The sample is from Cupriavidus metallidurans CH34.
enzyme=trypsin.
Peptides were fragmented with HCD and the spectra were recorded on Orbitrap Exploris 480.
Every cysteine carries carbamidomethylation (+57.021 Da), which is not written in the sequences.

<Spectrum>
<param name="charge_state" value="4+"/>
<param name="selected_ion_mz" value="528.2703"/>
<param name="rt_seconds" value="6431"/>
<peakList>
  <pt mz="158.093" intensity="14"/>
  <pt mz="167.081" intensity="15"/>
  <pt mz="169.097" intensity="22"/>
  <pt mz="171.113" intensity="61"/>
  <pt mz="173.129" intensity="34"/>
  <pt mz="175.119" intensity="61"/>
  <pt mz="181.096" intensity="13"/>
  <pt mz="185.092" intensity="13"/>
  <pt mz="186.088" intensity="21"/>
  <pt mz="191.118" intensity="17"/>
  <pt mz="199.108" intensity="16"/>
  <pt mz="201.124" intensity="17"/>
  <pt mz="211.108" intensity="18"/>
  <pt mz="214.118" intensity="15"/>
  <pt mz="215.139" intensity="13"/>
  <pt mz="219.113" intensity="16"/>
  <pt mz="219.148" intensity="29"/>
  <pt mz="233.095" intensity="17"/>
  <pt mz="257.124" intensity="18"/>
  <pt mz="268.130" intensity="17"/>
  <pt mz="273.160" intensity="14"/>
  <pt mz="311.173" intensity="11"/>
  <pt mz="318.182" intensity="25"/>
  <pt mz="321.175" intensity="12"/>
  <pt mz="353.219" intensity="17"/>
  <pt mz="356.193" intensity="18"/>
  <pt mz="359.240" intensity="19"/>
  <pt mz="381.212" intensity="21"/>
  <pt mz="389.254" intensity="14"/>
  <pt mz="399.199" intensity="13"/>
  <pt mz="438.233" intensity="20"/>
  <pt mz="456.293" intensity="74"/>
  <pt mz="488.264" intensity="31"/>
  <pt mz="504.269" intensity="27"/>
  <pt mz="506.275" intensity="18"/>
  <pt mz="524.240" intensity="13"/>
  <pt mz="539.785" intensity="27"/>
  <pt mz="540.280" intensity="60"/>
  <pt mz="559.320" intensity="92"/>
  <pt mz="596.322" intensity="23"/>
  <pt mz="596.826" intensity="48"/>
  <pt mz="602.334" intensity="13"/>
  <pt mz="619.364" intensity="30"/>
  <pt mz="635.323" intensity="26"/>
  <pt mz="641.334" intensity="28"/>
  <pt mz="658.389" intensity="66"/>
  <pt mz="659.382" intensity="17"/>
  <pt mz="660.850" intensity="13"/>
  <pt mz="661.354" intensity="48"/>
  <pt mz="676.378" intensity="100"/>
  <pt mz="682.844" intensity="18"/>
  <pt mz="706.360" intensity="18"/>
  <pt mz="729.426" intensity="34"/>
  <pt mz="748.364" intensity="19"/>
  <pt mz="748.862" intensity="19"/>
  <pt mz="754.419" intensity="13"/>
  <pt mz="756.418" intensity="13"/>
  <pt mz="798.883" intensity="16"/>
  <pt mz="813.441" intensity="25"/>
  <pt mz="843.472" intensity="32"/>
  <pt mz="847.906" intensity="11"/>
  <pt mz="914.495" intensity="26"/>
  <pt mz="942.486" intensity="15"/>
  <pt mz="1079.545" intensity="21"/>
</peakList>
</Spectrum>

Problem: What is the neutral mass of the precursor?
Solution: First m/z − 1.00728, then × 4: 2109.052 Da.

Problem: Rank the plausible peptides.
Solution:
- VAFVPTMGN[Deamidated]LHEGHLSLMR (0.95)

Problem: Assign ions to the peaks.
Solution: 158.093 y1-NH3, 171.113 b2, 175.119 y1, 318.182 b3, 488.264 y4-H2O, 506.275 y4, 540.280 y9^2+, 596.826 y10^2+, 602.334 y5-NH3, 619.364 y5, 682.844 y12^2+, 748.364 y13^2+, 748.862 y13^2+ 13C, 756.418 y6, 798.883 y14^2+, 813.441 y7, 942.486 y8, 1079.545 y9

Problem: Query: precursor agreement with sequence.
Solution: Computed m/z 528.2698, giving +1.0 ppm error.

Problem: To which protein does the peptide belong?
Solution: Pantothenate synthetase (panC, Q1LJM9), residues 20 to 38.

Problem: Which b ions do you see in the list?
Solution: b2 and b3.

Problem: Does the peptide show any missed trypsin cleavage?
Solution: Count: 0.